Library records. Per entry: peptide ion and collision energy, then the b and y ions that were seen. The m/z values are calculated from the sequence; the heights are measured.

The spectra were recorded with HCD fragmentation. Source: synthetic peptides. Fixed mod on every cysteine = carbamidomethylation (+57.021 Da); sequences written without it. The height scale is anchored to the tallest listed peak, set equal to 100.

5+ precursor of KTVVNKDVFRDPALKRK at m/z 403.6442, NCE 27
147.113	12	y1
216.158	1	y3^2
230.150	1	b2
272.700	1	y4^2
303.214	3	y2
308.219	2	y5^2
329.218	5	b3
356.745	100	y6^2
377.565	1	y9^3
393.229	10	b7^2
410.587	8	y10^3
428.287	2	b4
431.309	8	y3
434.910	16	b11^3
448.930	14	y11^3
490.940	2	b13^3
491.628	11	y12^3
492.309	4	y8^2
529.642	13	y13^3
544.393	8	y4
562.665	20	y14^3
565.843	5	y9^2
595.688	2	y15^3
615.378	3	y10^2
615.430	3	y5
672.891	8	y11^2
712.483	3	y6
736.938	3	y12^2
793.960	1	y13^2

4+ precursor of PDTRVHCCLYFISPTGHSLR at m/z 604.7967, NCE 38
175.119	63	y1
213.087	19	b2
256.651	9	y4^2
285.156	17	b5^2
285.161	17	y5^2
288.203	12	y2
335.685	20	y6^2
353.685	9	b6^2
375.235	28	y3
384.212	36	y7^2
427.728	28	y8^2
433.701	10	b7^2
512.294	10	y4
513.716	82	b8^2
569.304	62	b5
569.315	62	y5
570.258	100	b9^2
651.790	74	b10^2
670.363	55	y6
706.363	19	b6
725.324	28	b11^2
767.416	90	y7
854.448	53	y8
967.532	17	y9

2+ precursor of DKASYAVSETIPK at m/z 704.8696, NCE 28
147.113	5	y1
244.129	23	b2
244.166	100	y2
315.166	23	b3
357.250	5	y3
402.198	10	b4
458.297	5	y4
476.225	1	b9^2
526.748	2	b10^2
565.262	9	b5
583.309	3	y11^2
587.340	3	y5
636.299	7	b6
647.356	12	y12^2
674.372	17	y6
735.367	11	b7
773.440	13	y7
822.399	2	b8
844.477	23	y8
951.442	4	b9
1007.541	14	y9
1052.490	6	b10
1094.573	25	y10
1165.610	37	y11

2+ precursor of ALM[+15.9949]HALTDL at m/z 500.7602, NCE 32
132.102	100	y1
185.128	21	b2
247.129	74	y2
270.634	4	b5^2
327.176	7	b6^2
332.164	10	b3
348.177	8	y3
377.699	4	b7^2
435.213	5	b8^2
469.223	47	b4
540.260	98	b5
653.344	59	b6
754.392	19	b7
816.392	8	y7

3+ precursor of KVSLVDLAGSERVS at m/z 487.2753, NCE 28
106.050	19	y1
228.171	4	b2
289.151	6	y5^2
317.661	3	y6^2
321.695	4	b6^2
353.180	3	y7^2
361.219	12	y3
378.237	4	b7^2
409.722	3	y8^2
428.287	5	b4
490.262	16	y4
527.355	7	b5
577.294	19	y5
628.354	5	b12^2
634.315	100	y6
642.382	68	b6
677.888	5	b13^2
705.353	34	y7
755.466	46	b7

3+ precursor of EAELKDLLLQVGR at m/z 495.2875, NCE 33
166.108	1	y3^2
175.119	14	y1
201.087	4	b2
230.137	2	y4^2
232.140	24	y2
286.679	6	y5^2
330.130	4	b3
331.209	61	y3
459.267	100	y4
521.324	6	y9^2
571.309	2	b5
572.352	75	y5
577.866	2	y10^2
642.388	3	y11^2
677.906	2	y12^2
685.436	11	y6
686.336	5	b6
798.520	4	y7
799.420	12	b7
912.504	8	b8
913.547	10	y8
1025.588	2	b9
1041.641	2	y9

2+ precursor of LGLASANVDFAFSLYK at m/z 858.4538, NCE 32
147.113	34	y1
171.113	40	b2
284.197	87	b3
310.176	36	y2
510.292	46	y4
657.361	40	y5
728.398	33	y6
875.466	31	y7
990.493	100	y8
1089.562	51	y9
1203.604	72	y10
1274.642	50	y11
1361.674	82	y12
1432.711	34	y13

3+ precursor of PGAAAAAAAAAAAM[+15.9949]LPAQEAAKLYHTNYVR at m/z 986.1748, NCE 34
155.081	36	b2
175.119	27	y1
226.119	83	b3
297.156	100	b4
368.193	81	b5
437.251	9	y3
439.230	67	b6
510.267	62	b7
581.304	43	b8
652.341	43	y5
723.378	18	b10
789.400	25	y6
794.416	13	b11
865.453	14	b12
880.958	45	y15^2
936.490	7	b13
937.500	11	y16^2
952.464	34	y7
1011.017	6	y17^2
1065.548	27	y8
1193.643	18	y9
1260.637	15	b27^2
1264.680	17	y10
1335.717	9	y11
1464.759	12	y12
1760.908	40	y15

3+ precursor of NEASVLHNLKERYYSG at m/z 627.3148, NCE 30
163.071	3	y2
244.093	39	b2
315.130	14	b3
326.135	1	y3
402.162	1	b4
451.722	1	y7^2
565.285	5	y9^2
618.323	3	b11^2
633.815	27	y10^2
645.299	4	y5
690.357	30	y11^2
739.891	16	y12^2
774.342	9	y6
783.407	66	y13^2
818.926	100	y14^2
883.447	10	y15^2
902.437	8	y7
1015.521	5	y8
1129.564	11	y9
1266.623	4	y10